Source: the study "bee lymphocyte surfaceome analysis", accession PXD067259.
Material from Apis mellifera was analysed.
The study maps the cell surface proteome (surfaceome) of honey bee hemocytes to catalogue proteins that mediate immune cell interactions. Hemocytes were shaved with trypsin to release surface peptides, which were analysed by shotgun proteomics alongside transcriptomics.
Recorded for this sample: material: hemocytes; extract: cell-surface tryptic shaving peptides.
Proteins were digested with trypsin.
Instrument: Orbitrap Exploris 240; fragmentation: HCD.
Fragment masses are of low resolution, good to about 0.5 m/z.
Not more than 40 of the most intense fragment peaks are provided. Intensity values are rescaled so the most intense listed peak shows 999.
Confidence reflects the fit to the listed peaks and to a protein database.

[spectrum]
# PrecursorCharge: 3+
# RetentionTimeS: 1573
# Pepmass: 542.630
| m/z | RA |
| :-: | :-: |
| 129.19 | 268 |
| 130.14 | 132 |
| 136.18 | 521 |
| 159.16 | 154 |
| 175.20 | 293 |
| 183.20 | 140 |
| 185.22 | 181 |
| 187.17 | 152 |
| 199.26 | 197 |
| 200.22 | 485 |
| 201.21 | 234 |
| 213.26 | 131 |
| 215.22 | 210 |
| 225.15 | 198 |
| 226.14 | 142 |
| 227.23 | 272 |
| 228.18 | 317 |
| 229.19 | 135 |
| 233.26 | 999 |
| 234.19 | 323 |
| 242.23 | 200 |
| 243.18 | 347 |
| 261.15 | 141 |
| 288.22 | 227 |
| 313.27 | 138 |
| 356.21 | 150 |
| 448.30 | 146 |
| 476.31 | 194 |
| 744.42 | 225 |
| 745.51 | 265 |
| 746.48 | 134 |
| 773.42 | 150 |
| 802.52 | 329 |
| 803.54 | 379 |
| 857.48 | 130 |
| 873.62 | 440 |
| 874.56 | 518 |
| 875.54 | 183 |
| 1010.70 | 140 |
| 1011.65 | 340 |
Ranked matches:
* FIQNLHAGENTIIR | secure, 99%
Mods: none
Calculated mass: 1624.8685 Da
Species: Apis mellifera
Neutral mass: 1624.868 Da
Peptide ends: one end was not made by the enzyme
Fragment assignments:
m/z 175.20: y1
m/z 233.26: a2
m/z 243.18: b2-18
m/z 261.15: b2
m/z 288.22: y2
m/z 745.51: y6
m/z 746.48: y6 iso1
m/z 802.52: y7
m/z 873.62: y8
m/z 1010.70: y9 or b9